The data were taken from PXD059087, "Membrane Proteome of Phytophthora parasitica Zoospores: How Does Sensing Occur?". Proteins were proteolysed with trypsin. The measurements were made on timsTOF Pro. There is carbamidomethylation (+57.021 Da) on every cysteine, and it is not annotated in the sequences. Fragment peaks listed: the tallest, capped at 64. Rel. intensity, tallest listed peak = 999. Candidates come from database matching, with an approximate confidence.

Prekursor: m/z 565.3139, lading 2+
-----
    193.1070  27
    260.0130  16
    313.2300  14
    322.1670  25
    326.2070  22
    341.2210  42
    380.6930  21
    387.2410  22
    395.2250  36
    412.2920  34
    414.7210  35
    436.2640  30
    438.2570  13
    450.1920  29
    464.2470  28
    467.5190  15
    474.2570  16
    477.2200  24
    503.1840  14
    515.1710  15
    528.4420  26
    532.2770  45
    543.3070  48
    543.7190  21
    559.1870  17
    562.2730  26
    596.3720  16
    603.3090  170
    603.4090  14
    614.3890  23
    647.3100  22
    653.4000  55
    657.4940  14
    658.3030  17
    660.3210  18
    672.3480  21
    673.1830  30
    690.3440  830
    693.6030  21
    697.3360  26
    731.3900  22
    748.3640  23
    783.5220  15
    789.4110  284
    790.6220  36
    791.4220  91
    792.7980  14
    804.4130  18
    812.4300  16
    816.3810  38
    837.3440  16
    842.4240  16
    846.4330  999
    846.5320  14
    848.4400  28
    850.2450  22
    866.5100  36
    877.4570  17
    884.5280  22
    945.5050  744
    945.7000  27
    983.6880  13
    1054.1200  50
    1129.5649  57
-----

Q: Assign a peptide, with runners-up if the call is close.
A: AIVGVSAEDIR
Match probability: 0.99

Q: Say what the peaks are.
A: 341.2210 (b4), 414.7210 (y8-H2O++), 464.2470 (y9-H2O++), 532.2770 (y4), 603.3090 (y5), 690.3440 (y6), 789.4110 (y7), 842.4240 (b9), 846.4330 (y8), 945.5050 (y9)

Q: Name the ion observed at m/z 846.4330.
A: The peak at m/z 846.4330 is y8: the last 8 residues (GVSAEDIR), charge 1+.

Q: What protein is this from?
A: 60S ribosomal protein L24 (AM587_10009833, W2L3Z9), residues 83 to 93 (other genes whose proteins hold it: 1).

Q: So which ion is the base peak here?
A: m/z 846.4330 is labelled y8, which refers to the last 8 residues (GVSAEDIR), charge 1+.